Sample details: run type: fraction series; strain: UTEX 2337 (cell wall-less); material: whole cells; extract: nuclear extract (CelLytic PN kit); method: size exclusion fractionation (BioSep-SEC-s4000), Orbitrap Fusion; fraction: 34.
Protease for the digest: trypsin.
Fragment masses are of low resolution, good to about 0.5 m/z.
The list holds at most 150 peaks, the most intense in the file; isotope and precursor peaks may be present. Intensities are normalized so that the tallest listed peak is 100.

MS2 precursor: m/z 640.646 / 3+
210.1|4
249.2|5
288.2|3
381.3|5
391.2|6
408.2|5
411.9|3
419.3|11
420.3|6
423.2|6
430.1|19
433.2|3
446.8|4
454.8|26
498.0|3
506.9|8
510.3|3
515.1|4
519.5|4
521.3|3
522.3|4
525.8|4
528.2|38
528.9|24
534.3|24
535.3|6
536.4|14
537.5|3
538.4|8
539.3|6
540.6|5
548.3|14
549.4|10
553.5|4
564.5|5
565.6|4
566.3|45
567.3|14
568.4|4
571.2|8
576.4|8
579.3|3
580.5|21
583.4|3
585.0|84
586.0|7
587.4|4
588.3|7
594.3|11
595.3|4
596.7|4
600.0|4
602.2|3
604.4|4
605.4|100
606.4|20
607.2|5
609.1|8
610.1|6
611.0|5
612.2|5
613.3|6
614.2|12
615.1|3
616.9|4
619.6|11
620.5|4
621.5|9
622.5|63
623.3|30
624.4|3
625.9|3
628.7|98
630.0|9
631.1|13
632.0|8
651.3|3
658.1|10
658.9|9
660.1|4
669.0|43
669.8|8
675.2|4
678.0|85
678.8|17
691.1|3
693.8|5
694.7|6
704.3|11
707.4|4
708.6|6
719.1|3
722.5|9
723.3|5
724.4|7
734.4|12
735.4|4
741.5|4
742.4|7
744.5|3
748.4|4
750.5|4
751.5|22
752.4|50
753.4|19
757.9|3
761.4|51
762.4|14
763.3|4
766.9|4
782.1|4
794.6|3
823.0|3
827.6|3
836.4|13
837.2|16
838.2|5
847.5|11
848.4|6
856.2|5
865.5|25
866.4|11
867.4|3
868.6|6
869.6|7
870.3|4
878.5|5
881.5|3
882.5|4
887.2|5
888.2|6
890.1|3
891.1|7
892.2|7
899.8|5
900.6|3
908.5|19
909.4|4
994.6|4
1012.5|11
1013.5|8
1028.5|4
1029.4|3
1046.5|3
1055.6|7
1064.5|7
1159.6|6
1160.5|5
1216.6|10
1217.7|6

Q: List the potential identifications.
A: {"FTGLFWLFM[Oxidation]GVANSDAK": 0.99}

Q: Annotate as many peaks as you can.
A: 605.4 (y6); 678.0 (y12²⁺); 585.0 (y11²⁺); 761.4 (y8); 752.4 (b6); 566.3 (b5); 669.0 (y12-H2O²⁺); 528.2 (y10²⁺); 454.8 (y9²⁺); 865.5 (b7); 534.3 (y5); 751.5 (y13²⁺); 580.5 (b9²⁺); 606.4 (y6 13C); 908.5 (y9); 753.4 (b6 13C); 762.4 (y8 13C); 548.3 (b5-H2O); 567.3 (b5 13C); 836.4 (y15²⁺); 734.4 (b6-H2O); 847.5 (b7-H2O); 1012.5 (b8); 866.4 (b7 13C); 419.3 (b4); 704.3 (y7); 1216.6 (b10); 609.1 (b10²⁺); 1013.5 (b8 13C); 1055.6 (y10); 1159.6 (b9); 848.4 (b7-H2O 13C); 535.3 (y5 13C); 1217.7 (b10 13C); 1160.5 (b9 13C); 249.2 (b2); 909.4 (y9 13C); 735.4 (b6-H2O 13C); 587.4 (y6-H2O)

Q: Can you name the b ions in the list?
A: b2, b4, b5, b6, b7, b8, b9 and b10.

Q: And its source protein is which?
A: Ferredoxin--NADP reductase, chloroplastic (CHLRE_11g476750v5, A8J6Y8), residues 227 to 243 (not unique: other genes encoding it, 2).

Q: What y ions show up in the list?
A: y5, y6, y7, y8, y9, y10, y11, y12, y13 and y15.